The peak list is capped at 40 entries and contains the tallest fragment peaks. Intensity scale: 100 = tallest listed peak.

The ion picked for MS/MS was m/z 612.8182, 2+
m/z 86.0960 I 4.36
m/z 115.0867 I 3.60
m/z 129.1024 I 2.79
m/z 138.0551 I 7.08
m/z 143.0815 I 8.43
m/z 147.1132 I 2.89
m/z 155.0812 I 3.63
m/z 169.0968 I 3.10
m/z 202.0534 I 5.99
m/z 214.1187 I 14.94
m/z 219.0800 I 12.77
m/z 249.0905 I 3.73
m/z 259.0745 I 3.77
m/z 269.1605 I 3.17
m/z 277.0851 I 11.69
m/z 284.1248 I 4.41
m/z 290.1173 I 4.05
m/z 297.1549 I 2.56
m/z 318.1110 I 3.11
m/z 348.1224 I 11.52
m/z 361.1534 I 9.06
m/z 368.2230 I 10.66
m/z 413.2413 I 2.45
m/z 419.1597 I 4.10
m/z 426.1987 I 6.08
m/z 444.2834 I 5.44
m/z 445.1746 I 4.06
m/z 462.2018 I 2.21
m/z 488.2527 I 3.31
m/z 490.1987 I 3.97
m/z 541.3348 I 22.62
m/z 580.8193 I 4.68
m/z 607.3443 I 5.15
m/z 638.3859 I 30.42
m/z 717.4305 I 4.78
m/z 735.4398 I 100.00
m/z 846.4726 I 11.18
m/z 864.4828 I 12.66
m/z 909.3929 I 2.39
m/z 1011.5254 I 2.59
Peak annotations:
* 147.11 = y1
* 444.28 = y4
* 541.33 = y5
* 638.39 = y6
* 735.44 = y7
* 368.22 = y7²⁺
* 864.48 = y8
* 1011.53 = y9
* 143.08 = b2
* 214.12 = b3
* 361.15 = b4
* 490.20 = b5
* 129.10 = y1-H2O
* 717.43 = y7-H2O
* 846.47 = y8-H2O
* 297.15 = b4-CH4SO
* 426.20 = b5-CH4SO
* 115.09 = a2
* 462.20 = a5
* 580.82 = prec-CH4SO²⁺
* 219.08 = AM[Oxidation] internal
* 249.09 = M[Oxidation]E-CO internal
* 259.07 = M[Oxidation]E-H2O internal
* 277.09 = M[Oxidation]E internal
* 290.12 = AAM[Oxidation] internal
* 348.12 = AM[Oxidation]E internal
* 419.16 = AAM[Oxidation]E internal
* 445.17 = AM[Oxidation]EP internal
* 86.10 = imm L/I
Leading candidate: AAAM[Oxidation]EPPPPSLK 0.99
Elemental formula: C54H89N13O17S; Precursor error: -0.1 ppm; Explained intensity: 88%; Species: Sordaria macrospora; Neutral mass: 1223.622 Da; Order not fixed by the main ion series: P9-L11

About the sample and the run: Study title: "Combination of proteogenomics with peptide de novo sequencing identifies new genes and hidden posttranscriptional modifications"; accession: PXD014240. The sample analysed here came from Sordaria macrospora. Sample conditions: strain: R19027 (wild type); genotype: wild type; genome: PRJNA391581; material: mycelium; time: 7 days; medium: BMM liquid medium; method: trypsin digestion, pH 8. Protein digestion was performed with trypsin.